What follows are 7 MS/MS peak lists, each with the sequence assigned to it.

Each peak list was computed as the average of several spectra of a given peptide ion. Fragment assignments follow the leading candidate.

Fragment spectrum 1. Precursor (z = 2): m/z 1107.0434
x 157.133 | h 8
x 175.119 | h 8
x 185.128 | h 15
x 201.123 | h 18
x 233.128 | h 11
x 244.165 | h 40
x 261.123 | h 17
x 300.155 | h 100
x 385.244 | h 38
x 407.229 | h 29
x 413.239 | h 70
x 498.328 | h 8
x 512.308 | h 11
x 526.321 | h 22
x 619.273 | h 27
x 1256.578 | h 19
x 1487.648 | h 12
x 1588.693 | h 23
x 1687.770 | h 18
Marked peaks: y2+ at 244.165; y3+ at 407.229; y11+ at 1256.578; y13+ at 1487.648; y14+ at 1588.693; y15+ at 1687.770; b2+ at 185.128; b3+ at 300.155; b4+ at 413.239; b5+ at 526.321; a2+ at 157.133; a4+ at 385.244; a5+ at 498.328; int. VT at 201.123; int. YP-CO at 233.128; int. YP at 261.123
Shortlist: {"ALDIIVTCQGGDYTNEIYPK": 0.90}
Explained intensity: 91% | Backbone bonds with an ion: 9 of 19

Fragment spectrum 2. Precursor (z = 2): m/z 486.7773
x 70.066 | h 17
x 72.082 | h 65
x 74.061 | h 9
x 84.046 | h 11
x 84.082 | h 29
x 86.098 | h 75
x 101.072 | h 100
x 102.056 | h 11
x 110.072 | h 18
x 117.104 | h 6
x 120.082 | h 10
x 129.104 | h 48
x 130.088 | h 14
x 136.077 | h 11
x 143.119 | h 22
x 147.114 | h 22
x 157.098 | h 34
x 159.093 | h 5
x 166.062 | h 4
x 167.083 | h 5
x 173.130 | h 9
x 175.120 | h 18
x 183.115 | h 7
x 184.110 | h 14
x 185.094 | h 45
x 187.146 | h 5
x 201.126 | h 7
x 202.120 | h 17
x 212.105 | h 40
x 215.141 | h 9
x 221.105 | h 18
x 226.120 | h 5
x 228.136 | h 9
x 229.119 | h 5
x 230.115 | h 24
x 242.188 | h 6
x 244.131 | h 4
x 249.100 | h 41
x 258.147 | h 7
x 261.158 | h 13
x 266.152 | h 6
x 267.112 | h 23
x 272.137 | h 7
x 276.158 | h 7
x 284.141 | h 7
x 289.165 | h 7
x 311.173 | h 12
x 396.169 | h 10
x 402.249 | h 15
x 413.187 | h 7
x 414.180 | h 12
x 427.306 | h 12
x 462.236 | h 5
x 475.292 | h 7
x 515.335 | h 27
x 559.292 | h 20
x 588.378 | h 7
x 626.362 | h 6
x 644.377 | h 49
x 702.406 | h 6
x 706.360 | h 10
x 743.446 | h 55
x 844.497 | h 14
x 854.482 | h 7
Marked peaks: y1+ at 175.120; y2+ at 289.165; y3+ at 402.249; y4+ at 515.335; y5+ at 644.377; y6+ at 743.446; y7+ at 844.497; b2+ at 230.115; y2-NH3+ at 272.137; y5-H2O+ at 626.362; b2-H2O+ at 212.105; b3-H2O+ at 311.173; a1+ at 101.072; a2+ at 202.120; int. TV-CO at 173.130; int. TV-H2O at 183.115; int. TV at 201.126; int. LN at 228.136; int. VE at 229.119; Imm-V at 72.082; Imm-T at 74.061; Imm-E-H2O at 84.046; Imm-L/I at 86.098; Imm-E at 102.056
Shortlist: {"(+57.02)-ATVELLNR": 0.99}
Explained intensity: 52% | Backbone bonds with an ion: 7 of 7

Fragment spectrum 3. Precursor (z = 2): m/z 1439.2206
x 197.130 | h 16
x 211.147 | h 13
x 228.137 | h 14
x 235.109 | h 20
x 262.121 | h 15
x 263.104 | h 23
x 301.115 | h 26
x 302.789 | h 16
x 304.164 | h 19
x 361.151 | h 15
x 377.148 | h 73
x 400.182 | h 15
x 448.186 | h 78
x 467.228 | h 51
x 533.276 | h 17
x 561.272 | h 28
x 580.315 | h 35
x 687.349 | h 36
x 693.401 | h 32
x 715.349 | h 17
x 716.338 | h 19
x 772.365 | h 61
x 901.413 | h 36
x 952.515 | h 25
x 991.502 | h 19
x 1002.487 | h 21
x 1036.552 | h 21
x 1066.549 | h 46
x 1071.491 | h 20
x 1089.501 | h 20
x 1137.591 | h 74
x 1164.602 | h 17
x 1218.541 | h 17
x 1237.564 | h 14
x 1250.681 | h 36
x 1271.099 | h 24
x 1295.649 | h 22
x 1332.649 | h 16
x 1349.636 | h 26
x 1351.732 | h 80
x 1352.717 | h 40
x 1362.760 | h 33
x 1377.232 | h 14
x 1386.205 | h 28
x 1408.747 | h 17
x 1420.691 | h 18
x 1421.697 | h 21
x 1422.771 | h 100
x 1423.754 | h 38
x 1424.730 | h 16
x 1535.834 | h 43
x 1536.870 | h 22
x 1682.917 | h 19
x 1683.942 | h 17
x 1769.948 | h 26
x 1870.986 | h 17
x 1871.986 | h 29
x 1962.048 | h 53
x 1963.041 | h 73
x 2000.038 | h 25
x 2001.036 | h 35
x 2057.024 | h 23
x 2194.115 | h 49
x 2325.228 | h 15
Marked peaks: y2+ at 304.164; y3+ at 467.228; y4+ at 580.315; y5+ at 693.401; y8+ at 952.515; y9+ at 1066.549; y10+ at 1137.591; y11+ at 1250.681; y12+ at 1351.732; y13+ at 1422.771; y14+ at 1535.834; y15+ at 1682.917; y16+ at 1769.948; y17+ at 1870.986; y18+ at 2000.038; b2+ at 263.104; b3+ at 377.148; b4+ at 448.186; b5+ at 561.272; a2+ at 235.109; a5+ at 533.276; int. FN at 262.121; y12+ isotope at 1352.717; y13+ isotope at 1423.754; y15+ isotope at 1683.942; y17+ isotope at 1871.986; y18+ isotope at 2001.036
Shortlist: {"DFNALM(+15.99)A(+42.05)GETSFLATLANTSALLYER": 0.99}
Explained intensity: 54% | Backbone bonds with an ion: 19 of 25

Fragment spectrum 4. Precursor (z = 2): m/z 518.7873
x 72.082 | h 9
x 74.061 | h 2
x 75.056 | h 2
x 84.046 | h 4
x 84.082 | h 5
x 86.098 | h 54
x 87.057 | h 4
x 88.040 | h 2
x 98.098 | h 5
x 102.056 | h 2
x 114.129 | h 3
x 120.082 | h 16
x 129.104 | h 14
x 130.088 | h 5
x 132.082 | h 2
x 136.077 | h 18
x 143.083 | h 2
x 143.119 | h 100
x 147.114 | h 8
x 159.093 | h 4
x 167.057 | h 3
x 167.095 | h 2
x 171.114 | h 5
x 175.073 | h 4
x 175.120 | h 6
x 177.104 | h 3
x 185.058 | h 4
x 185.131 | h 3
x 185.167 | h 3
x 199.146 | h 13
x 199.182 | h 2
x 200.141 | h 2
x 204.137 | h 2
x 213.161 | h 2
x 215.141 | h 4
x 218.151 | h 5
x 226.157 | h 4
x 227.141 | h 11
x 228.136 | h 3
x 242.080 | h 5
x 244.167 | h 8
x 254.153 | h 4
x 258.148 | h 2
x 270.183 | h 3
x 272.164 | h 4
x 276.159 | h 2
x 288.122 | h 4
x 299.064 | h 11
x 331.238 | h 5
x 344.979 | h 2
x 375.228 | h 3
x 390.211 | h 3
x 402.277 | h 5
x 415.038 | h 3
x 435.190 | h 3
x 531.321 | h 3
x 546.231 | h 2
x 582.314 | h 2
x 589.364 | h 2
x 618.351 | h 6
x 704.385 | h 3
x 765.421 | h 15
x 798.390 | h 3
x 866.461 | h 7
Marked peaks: y1+ at 147.114; y2+ at 218.151; y3+ at 331.238; y4+ at 402.277; y5+ at 531.321; y6+ at 618.351; y7+ at 765.421; y8+ at 866.461; b1+ at 171.114; b2+ at 272.164; y1-H2O+ at 129.104; y1-NH3+ at 130.088; y2-H2O+ at 200.141; b2-H2O+ at 254.153; a1+ at 143.119; a2+ at 244.167; int. AL at 185.131; int. SEA at 288.122; int. FSEA at 435.190; Imm-T at 74.061; Imm-E-H2O at 84.046; Imm-K-NH3 at 84.082; Imm-L/I at 86.098; Imm-E at 102.056; Imm-F at 120.082
Shortlist: {"(+57.02)-LTFSEALAK": 0.99}
Explained intensity: 63% | Backbone bonds with an ion: 8 of 8

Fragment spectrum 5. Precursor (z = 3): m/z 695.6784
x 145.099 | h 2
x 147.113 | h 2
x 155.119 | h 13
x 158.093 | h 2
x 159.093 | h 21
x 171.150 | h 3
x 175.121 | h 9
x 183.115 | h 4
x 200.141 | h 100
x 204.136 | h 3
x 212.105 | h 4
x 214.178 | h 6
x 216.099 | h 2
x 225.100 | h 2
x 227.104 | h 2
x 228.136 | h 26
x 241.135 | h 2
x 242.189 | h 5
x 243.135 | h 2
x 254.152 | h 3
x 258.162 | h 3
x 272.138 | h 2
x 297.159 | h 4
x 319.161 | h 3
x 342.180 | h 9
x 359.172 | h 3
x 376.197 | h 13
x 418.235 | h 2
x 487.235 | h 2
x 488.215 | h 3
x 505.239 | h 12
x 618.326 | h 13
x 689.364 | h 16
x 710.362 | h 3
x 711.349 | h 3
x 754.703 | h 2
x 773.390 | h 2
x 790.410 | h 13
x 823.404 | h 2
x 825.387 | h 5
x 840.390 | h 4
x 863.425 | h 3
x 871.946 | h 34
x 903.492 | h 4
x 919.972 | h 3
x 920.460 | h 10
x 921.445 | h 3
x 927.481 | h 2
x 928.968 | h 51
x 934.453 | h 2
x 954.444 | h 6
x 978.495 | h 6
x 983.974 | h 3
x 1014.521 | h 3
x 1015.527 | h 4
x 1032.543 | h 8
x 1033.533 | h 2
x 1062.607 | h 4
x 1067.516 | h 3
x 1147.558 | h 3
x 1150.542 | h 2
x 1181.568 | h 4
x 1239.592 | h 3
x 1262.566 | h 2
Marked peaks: y1+ at 175.121; y3+ at 376.197; y4+ at 505.239; y5+ at 618.326; y6+ at 689.364; y7+ at 790.410; y8+ at 903.492; y9+ at 1032.543; y10+ at 1147.558; y14++ at 823.404; y15++ at 871.946; y16++ at 928.968; y17++ at 978.495; y1-NH3+ at 158.093; y2-NH3+ at 272.138; y3-NH3+ at 359.172; y4-H2O+ at 487.235; y4-NH3+ at 488.215; y7-NH3+ at 773.390; y9-H2O+ at 1014.521; y9-NH3+ at 1015.527; y15-NH3++ at 863.425; y16-H2O++ at 919.972; b8-H2O+ at 920.460; b8-NH3+ at 921.445; int. NI-CO at 200.141; int. NP at 212.105; int. NI at 228.136; int. EL at 243.135; int. PNIRDD at 711.349; y9+ isotope at 1033.533
Shortlist: {"(+58.01)-AVNPNIRDDELTAIESNR": 0.99}
Explained intensity: 73% | Backbone bonds with an ion: 13 of 17

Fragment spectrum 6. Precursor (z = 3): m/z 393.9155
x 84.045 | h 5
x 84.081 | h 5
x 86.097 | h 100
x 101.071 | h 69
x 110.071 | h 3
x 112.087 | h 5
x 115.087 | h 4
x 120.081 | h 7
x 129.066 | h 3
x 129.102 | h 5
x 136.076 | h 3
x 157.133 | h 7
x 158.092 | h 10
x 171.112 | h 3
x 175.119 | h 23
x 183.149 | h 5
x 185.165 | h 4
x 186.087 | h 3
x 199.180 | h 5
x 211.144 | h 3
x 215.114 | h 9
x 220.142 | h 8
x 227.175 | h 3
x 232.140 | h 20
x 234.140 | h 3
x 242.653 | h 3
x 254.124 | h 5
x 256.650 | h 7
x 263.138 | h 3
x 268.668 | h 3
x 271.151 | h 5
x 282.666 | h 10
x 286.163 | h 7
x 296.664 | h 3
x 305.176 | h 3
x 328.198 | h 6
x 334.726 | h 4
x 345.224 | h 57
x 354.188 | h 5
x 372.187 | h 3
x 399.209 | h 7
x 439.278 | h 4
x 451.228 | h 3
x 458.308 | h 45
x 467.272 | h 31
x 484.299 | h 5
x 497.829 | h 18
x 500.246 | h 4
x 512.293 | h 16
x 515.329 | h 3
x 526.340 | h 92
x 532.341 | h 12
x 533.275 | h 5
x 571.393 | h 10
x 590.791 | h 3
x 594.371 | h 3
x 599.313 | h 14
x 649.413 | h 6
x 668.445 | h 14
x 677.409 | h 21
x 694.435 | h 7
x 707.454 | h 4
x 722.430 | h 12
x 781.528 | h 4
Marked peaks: y1+ at 175.119; y2+ at 232.140; y3+ at 345.224; y4+ at 458.308; y5+ at 571.393; y6+ at 668.445; y6++ at 334.726; y7+ at 781.528; y9++ at 497.829; y10++ at 526.340; b1+ at 129.066; b2+ at 186.087; b4+ at 399.209; b5+ at 512.293; b5++ at 256.650; b6++ at 305.176; b7+ at 722.430; y3-NH3+ at 328.198; b6-NH3++ at 296.664; a1+ at 101.071; a2+ at 158.092; a3+ at 215.114; a5+ at 484.299; a7+ at 694.435; int. IG at 171.112; int. IP-CO at 183.149; int. LI-CO at 199.180; int. IP at 211.144; int. LI at 227.175; int. GGR at 271.151; Imm-L/I at 86.097; Imm-R-NH3 at 112.087
Shortlist: {"(+57.02)-AGGRIPLIIGR": 0.99}
Explained intensity: 74% | Backbone bonds with an ion: 9 of 10

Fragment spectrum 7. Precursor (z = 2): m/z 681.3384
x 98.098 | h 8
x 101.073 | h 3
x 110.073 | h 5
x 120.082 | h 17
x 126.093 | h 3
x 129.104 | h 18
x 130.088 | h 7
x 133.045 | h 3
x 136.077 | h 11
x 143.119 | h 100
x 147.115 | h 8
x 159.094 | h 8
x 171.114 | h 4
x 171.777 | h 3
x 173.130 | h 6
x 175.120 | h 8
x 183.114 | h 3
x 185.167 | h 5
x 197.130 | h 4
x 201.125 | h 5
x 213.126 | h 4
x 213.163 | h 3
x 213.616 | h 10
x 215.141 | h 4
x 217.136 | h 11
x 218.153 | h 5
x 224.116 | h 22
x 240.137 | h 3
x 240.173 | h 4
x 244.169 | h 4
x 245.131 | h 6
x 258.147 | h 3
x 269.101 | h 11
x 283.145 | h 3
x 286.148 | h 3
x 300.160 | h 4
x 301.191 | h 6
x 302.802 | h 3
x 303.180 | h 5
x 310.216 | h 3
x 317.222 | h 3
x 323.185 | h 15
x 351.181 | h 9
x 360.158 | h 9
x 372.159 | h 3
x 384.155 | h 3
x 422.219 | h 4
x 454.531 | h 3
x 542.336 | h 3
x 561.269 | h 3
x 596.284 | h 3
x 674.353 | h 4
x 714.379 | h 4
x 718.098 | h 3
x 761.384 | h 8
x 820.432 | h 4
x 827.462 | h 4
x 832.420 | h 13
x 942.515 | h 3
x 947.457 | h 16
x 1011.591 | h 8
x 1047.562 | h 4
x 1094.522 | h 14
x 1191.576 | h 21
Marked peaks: y1+ at 175.120; y2+ at 303.180; y4+ at 561.269; y5+ at 674.353; y6+ at 761.384; y7+ at 832.420; y8+ at 947.457; y9+ at 1094.522; y10+ at 1191.576; y10++ at 596.284; b1+ at 171.114; a1+ at 143.119; a2+ at 240.173; int. SI-CO at 173.130; int. SI-H2O at 183.114; int. SI at 201.125; int. PF-CO at 217.136; int. PF at 245.131; int. PFD at 360.158; Imm-Q at 101.073; Imm-F at 120.082
Shortlist: {"(+57.02)-LPFDASIEEQR": 0.99}
Explained intensity: 52% | Backbone bonds with an ion: 9 of 10

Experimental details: Sampled organism(s): Escherichia coli. Fragmented using HCD.